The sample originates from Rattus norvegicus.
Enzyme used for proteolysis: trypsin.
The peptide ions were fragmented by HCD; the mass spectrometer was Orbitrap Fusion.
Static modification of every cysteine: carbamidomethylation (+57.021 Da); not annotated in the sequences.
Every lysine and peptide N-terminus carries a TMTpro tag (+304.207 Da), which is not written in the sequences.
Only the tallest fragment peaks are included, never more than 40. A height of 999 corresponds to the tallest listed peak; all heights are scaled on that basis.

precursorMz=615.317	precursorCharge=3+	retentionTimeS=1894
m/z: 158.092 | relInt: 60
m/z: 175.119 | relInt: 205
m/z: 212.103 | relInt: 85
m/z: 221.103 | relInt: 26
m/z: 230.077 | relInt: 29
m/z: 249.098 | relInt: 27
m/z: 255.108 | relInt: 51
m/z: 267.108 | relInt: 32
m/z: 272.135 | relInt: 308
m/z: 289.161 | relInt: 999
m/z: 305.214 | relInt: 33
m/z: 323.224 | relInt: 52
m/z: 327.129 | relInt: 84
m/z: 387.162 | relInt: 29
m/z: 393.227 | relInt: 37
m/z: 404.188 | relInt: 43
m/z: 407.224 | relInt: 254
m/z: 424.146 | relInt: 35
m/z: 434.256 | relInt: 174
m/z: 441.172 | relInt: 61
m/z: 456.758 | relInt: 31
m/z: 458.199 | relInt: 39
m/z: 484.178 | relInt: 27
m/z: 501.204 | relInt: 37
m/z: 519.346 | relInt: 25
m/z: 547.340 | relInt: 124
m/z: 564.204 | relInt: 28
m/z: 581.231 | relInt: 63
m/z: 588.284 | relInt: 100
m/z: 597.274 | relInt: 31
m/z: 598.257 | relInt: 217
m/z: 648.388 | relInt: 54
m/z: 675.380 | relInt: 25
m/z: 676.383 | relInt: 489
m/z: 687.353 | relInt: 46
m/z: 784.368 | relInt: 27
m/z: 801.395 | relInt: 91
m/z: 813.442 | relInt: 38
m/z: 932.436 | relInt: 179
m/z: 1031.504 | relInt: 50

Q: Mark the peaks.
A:
mz,ion
158.092,y1-NH3
175.119,y1
249.098,internal EH-H2O
267.108,internal EH
272.135,y2-NH3
289.161,y2
305.214,whole tag
407.224,b4++
434.256,b1
456.758,b5++
519.346,a2
547.340,b2
588.284,y5
648.388,a3
676.383,b3
687.353,y6
784.368,y7-NH3
801.395,y7
813.442,b4
932.436,y8
1031.504,y9

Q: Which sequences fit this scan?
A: EIEHVMNVGNQNR
Confidence: secure